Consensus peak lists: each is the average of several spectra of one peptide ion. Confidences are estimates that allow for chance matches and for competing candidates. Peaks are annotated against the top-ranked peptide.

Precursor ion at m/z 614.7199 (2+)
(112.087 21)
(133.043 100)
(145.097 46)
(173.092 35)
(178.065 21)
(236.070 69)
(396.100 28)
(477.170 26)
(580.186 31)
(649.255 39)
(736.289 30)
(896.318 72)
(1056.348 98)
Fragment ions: y2 (236.070) | y3 (396.100) | y5 (580.186) | y6 (736.289) | y7 (896.318) | y8 (1056.348) | b2 (173.092) | b5 (649.255) | a2 (145.097) | C[+57.0215]C[+57.0215]R internal (477.170) | imm. R-NH3 (112.087) | imm. C(cam) (133.043)
Leading candidate: ATC[+57.0215]C[+57.0215]RPSC[+57.0215]C[+57.0215]G [very strong, 99%]
Taxon: Homo sapiens
Order taken from the database: A1-T2, P6-S7, C9-G10

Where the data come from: The sample was obtained from Homo sapiens. MS2 fragmentation method: HCD.